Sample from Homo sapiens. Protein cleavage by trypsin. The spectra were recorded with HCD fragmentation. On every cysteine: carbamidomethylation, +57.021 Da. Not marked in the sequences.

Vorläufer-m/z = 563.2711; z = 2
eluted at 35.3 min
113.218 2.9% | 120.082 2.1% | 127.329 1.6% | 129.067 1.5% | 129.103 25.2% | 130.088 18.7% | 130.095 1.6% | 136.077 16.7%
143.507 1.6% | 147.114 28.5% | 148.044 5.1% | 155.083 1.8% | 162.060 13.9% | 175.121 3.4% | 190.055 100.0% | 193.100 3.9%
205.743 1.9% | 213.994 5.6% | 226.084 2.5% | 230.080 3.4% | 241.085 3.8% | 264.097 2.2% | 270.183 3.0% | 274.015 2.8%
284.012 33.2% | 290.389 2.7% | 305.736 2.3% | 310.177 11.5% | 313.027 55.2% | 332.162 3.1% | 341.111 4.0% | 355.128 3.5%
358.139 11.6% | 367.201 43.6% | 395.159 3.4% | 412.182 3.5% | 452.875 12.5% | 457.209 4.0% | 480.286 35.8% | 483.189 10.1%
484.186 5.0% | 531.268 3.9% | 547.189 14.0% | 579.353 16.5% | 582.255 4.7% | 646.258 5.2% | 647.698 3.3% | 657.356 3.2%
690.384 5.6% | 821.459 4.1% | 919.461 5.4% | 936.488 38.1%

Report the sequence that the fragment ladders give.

The precursor sits at m/z 563.2711 with charge 2+, so the neutral mass is 1124.528 Da.

The y ions, taken from the C-terminus, build up from water plus a proton (19.018):
y1 147.114: +128.096 = K
y2 310.177: +163.063 = Y
y3 367.201: +57.024 = G
y4 480.286: +113.085 = L/I
y5 579.353: +99.067 = V
y7 821.459: +242.106 = possibly N + Q (order not shown)
y8 936.488: +115.029 = D
From the end of the y ladder to the whole peptide (MH+): 189.05 = M(+15.99) with the terminal +42.01

The b ions, taken from the N-terminus, build up from a proton (1.007):
b1 190.055: +189.048 = M(+15.99) with the terminal +42.01
b ion 547.189: +357.134 = a gap (residues unknown)
b ion 646.258: +99.069 = V

That gives [+42.0106]-M[+15.9949]D<242.106>VLGYK; these steps do not settle the rest. L is written for L/I.

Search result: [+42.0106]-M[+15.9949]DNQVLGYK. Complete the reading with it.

NQ weighs 242.102, for the gap of 242.106.
The whole peptide comes to 1124.517 Da, against 1124.528 measured.

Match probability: 99%
Assigned peaks:
129.103 y1-18
130.088 y1-17
136.077 imm Y
147.114 y1
162.060 a1
190.055 b1
230.080 internal-DN
241.085 b2-64
270.183 internal-VLG
310.177 y2
355.128 b3-64
358.139 internal-DNQ
367.201 y3
457.209 internal-DNQV
480.286 y4
483.189 b4-64
531.268 parent-64^2+
547.189 b4
579.353 y5
582.255 b5-64
646.258 b5
690.384 y6-17
821.459 y7
919.461 y8-17
936.488 y8